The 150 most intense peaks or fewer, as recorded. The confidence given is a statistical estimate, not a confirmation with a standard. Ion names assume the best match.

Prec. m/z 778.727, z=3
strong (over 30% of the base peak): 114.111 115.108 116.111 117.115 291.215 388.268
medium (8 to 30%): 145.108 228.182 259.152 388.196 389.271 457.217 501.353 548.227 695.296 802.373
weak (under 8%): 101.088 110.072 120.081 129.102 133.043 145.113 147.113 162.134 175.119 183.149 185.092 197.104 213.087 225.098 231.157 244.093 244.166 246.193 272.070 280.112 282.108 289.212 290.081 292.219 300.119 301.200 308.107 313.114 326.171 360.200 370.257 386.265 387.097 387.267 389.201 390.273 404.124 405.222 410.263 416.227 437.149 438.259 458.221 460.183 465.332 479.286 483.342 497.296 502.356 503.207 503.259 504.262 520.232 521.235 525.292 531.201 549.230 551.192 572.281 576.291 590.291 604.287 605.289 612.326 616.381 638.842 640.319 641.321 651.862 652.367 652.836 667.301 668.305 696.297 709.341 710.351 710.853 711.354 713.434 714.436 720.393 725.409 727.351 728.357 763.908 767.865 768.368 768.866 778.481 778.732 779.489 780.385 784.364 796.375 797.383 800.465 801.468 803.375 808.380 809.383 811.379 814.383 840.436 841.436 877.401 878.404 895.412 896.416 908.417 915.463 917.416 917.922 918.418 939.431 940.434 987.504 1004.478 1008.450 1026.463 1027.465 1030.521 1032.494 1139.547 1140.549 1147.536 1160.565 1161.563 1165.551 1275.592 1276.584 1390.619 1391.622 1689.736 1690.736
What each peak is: 291.215 -> y1 +K[iTRAQ4plex], 388.268 -> y2 +P, 501.353 -> y3 +L, 616.381 -> y4 +D, 713.434 -> y5 +P, 800.465 -> y6 +S, 1030.521 -> y8 +DD, 651.862 -> y9++ +K[iTRAQ4plex], 720.393 -> y10++ +H, 763.908 -> y11++ +S, 259.152 -> b1 +[iTRAQ4plex]-N, 388.196 -> b2 +E, 548.227 -> b3 +C[Carbamidomethyl], 695.296 -> b4 +F, 808.380 -> b5 +L, 895.412 -> b6 +S, 652.836 -> b8++ +HK[iTRAQ4plex], 710.351 -> b9++ +D, 767.865 -> b10++ +D, 811.379 -> b11++ +S, 917.416 -> b13++ +PD, 370.257 -> y2-H2O, 483.342 -> y3-H2O, 531.201 -> b3-NH3, 877.401 -> b6-H2O, 802.373 -> b11-H2O++, 908.417 -> b13-H2O++, 231.157 -> a1, 360.200 -> a2, 520.232 -> a3, 667.301 -> a4, 780.385 -> a5, 778.732 -> parent+++, 185.092 -> int. SP, 197.104 -> int. SH-CO, 213.087 -> int. PD, 225.098 -> int. SH, 272.070 -> int. EC[Carbamidomethyl]-H2O, 280.112 -> int. C[Carbamidomethyl]F-CO, 282.108 -> int. DSP-H2O, 290.081 -> int. EC[Carbamidomethyl], 300.119 -> int. DSP, 308.107 -> int. C[Carbamidomethyl]F, 326.171 -> int. PDL, 410.263 -> int. HK[iTRAQ4plex], 437.149 -> int. EC[Carbamidomethyl]F, 479.286 -> int. SHK[iTRAQ4plex]-H2O, 497.296 -> int. SHK[iTRAQ4plex], 503.259 -> int. K[iTRAQ4plex]DD, 525.292 -> int. HK[iTRAQ4plex]D, 590.291 -> int. K[iTRAQ4plex]DDS, 612.326 -> int. SHK[iTRAQ4plex]D, 640.319 -> int. HK[iTRAQ4plex]DD, 110.072 -> Imm-H, 120.081 -> Imm-F, 133.043 -> Imm-C(cam), 145.108 -> whole tag, 114.111 -> reporter ion, 115.108 -> reporter ion, 116.111 -> reporter ion, 117.115 -> reporter ion, 292.219 -> y1 13C, 389.201 -> b2 13C, 389.271 -> y2 13C, 390.273 -> y2 13C2, 502.356 -> y3 13C, 504.262 -> int. K[iTRAQ4plex]DD 13C, 521.235 -> a3 13C, 549.230 -> b3 13C, 641.321 -> int. HK[iTRAQ4plex]DD 13C, 652.367 -> y9++ 13C, 668.305 -> a4 13C, 696.297 -> b4 13C, 710.853 -> b9++ 13C, 711.354 -> b9++ 13C2, 714.436 -> y5 13C, 768.368 -> b10++ 13C, 768.866 -> b10++ 13C2, 801.468 -> y6 13C, 809.383 -> b5 13C, 878.404 -> b6-H2O 13C, 896.416 -> b6 13C, 917.922 -> b13++ 13C, 918.418 -> b13++ 13C2
Sequences that fit:
1) [iTRAQ4plex]-NEC[Carbamidomethyl]FLSHK[iTRAQ4plex]DDSPDLPK[iTRAQ4plex] - 99%
Theoretical neutral mass: 2333.1687 Da; Matched intensity: 82%; Cleavages seen: 15 of 15; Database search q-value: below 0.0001; From protein: Albumin (ALB, P02769); Species: Bos taurus

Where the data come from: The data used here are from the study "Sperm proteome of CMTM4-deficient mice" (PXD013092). Origin (species): Mus musculus. Experimental condition: material: sperm; itraq mix: Cmtm4 knockout and wild type. Digestion protease: trypsin. Analysis was carried out on Q Exactive.